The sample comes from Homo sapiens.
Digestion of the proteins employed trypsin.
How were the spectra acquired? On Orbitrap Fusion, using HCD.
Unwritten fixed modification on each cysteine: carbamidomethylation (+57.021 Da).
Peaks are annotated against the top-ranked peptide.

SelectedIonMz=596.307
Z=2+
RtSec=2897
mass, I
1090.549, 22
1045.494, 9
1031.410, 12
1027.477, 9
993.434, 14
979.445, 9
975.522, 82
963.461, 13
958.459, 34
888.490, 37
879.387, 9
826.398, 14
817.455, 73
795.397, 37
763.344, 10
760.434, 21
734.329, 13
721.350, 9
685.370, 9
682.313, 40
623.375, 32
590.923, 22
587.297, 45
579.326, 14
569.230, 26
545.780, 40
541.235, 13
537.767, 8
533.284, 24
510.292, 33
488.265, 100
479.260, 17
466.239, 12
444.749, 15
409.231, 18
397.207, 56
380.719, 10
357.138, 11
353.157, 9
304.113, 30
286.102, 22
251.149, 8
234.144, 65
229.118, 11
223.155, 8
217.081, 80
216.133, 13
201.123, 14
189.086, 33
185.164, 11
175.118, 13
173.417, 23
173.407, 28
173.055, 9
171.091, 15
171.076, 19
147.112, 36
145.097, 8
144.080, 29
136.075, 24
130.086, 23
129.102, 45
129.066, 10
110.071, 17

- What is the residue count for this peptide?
  Residues: 11.

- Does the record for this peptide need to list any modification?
  The answer is no.

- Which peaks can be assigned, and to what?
  * 147.112 = y1 +K
* 234.144 = y2 +S
* 397.207 = y3 +Y
* 510.292 = y4 +L
* 623.375 = y5 +I
* 760.434 = y6 +H
* 380.719 = y6^2
* 817.455 = y7 +G
* 409.231 = y7^2
* 888.490 = y8 +A
* 444.749 = y8^2
* 975.522 = y9 +S
* 488.265 = y9^2
* 1090.549 = y10 +D
* 545.780 = y10^2
* 217.081 = b2 +TD
* 304.113 = b3 +S
* 569.230 = b6 +AGH
* 682.313 = b7 +I
* 795.397 = b8 +L
* 958.459 = b9 +Y
* 1045.494 = b10 +S
* 129.102 = y1-H2O
* 130.086 = y1-NH3
* 216.133 = y2-H2O
* 479.260 = y9-H2O^2
* 286.102 = b3-H2O
* 357.138 = b4-H2O
* 1027.477 = b10-H2O
* 189.086 = a2
* 541.235 = a6
* 587.297 = prec-H2O^2
* 129.066 = AG internal
* 223.155 = HI-CO internal
* 251.149 = HI internal
* 353.157 = SAGH internal
* 110.071 = immonium H
* 136.075 = immonium Y

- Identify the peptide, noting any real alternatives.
  1. TDSAGHILYSK - near certain

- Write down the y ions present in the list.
  y1, y2, y3, y4, y5, y6, y7, y8, y9 and y10.